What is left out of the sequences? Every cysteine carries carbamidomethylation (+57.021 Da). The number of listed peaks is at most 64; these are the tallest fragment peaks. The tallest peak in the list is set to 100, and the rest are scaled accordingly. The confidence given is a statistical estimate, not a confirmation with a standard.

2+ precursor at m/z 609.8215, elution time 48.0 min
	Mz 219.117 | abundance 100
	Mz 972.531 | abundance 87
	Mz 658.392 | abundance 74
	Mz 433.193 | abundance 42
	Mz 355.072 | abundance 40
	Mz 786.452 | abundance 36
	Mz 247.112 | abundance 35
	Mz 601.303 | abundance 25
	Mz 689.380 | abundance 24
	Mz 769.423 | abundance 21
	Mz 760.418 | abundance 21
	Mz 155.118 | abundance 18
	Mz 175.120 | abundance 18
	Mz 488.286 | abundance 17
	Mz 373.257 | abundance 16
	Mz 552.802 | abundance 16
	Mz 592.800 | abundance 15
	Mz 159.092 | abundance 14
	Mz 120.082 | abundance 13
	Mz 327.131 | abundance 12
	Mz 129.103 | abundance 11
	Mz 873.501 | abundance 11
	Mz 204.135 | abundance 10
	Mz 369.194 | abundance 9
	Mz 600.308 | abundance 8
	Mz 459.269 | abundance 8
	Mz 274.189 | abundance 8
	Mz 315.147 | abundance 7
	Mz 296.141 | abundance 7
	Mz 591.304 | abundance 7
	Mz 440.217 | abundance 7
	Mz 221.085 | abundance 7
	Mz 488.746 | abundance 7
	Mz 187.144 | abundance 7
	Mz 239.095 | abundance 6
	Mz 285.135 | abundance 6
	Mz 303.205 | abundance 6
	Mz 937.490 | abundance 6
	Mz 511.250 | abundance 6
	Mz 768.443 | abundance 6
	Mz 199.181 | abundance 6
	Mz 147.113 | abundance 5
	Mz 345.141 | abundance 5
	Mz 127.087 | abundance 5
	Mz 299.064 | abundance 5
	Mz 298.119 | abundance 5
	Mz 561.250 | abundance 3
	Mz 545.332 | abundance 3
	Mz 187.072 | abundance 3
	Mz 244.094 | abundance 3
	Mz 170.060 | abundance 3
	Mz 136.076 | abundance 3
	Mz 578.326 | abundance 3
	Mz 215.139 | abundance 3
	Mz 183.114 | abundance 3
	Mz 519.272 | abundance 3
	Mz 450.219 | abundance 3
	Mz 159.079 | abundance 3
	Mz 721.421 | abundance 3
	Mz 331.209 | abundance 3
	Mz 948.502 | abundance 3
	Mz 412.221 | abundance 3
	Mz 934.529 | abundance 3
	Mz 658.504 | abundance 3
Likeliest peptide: M[+15.9949]VWQGLDVVR
Reliability: 0.99
Explained intensity: 60% | Bond coverage: 7 of 9 | From protein: Nucleoside diphosphate kinase 3 (NME3, Q13232) | Organism: Homo sapiens | Residues the ladder does not order: M1-V2, G5-L6
Peak labels:
* 175.120 = y1
* 274.189 = y2
* 373.257 = y3
* 488.286 = y4
* 658.392 = y6
* 786.452 = y7
* 972.531 = y8
* 247.112 = b2
* 433.193 = b3
* 561.250 = b4
* 768.443 = y7-H2O
* 769.423 = y7-NH3
* 183.114 = b2-CH4SO
* 369.194 = b3-CH4SO
* 219.117 = a2
* 601.303 = precursor-NH3 2+
* 315.147 = int. WQ
* 159.092 = immonium W

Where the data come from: Sample origin: Homo sapiens. Ions fragmented via HCD.